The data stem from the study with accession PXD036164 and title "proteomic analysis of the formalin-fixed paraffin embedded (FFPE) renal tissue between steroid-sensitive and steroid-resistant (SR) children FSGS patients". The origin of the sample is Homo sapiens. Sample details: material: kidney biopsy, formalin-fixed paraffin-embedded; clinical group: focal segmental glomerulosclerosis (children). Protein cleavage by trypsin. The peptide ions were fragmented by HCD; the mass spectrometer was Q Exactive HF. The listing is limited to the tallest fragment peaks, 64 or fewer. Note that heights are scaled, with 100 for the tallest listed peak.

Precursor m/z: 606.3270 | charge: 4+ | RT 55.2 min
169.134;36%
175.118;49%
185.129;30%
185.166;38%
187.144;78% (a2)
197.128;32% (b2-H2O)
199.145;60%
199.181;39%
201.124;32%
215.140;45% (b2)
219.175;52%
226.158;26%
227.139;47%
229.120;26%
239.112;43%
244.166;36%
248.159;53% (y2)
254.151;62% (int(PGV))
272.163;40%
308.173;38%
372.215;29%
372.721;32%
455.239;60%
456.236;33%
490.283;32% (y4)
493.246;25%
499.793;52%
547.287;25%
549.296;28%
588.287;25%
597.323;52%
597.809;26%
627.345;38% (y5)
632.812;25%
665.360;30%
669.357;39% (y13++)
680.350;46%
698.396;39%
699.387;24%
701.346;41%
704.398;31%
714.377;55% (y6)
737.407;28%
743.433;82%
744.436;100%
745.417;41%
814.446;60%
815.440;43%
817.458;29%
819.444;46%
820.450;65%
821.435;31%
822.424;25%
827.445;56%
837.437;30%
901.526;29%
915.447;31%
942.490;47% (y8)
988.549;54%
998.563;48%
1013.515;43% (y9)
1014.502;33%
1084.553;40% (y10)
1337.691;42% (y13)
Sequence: LTLYDIAH(cam)TPGVAADLSHIETK
Est. probability: 0.30
Alternative assignments: another sequence or form, 0.70
Observed mass: 2421.279 Da